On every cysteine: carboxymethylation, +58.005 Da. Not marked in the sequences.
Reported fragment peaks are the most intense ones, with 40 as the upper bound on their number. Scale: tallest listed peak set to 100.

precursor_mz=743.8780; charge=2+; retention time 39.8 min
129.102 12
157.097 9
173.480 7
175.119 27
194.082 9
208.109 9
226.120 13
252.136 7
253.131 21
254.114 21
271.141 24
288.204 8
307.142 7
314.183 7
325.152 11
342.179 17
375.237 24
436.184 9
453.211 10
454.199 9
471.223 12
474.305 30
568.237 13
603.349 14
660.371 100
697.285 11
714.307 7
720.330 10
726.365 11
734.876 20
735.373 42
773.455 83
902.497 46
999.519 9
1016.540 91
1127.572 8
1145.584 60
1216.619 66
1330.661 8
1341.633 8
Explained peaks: a1 = 129.102, b1 = 157.097, y1 = 175.119, b2-H2O = 253.131, b2-NH3 = 254.114, b2 = 271.141, a3 = 314.183, b3-NH3 = 325.152, b3 = 342.179, y3 = 375.237, b4-H2O = 453.211, b4-NH3 = 454.199, b4 = 471.223, y4 = 474.305, b5-NH3 = 568.237, y5 = 603.349, y6 = 660.371, b6-NH3 = 697.285, b6 = 714.307, p-H2O++ = 734.876, p-NH3++ = 735.373, y7 = 773.455, y8 = 902.497, y9-NH3 = 999.519, y9 = 1016.540, y10-H2O = 1127.572, y10 = 1145.584, y11 = 1216.619, y12 = 1330.661
Sequence: [Formyl]-KNAENELGEVTVR
Confidence: 0.75
Could also be: K[Formyl]NAENELGEVTVR 0.15
Positional isomers that this scan does not fully resolve.

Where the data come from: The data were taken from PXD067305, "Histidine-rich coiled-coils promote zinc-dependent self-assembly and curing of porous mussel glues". The sample is from Mytilus edulis. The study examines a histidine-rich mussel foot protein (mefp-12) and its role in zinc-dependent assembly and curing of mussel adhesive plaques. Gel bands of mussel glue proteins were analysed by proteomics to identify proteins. Protease used: trypsin. The instrument used was Orbitrap Fusion.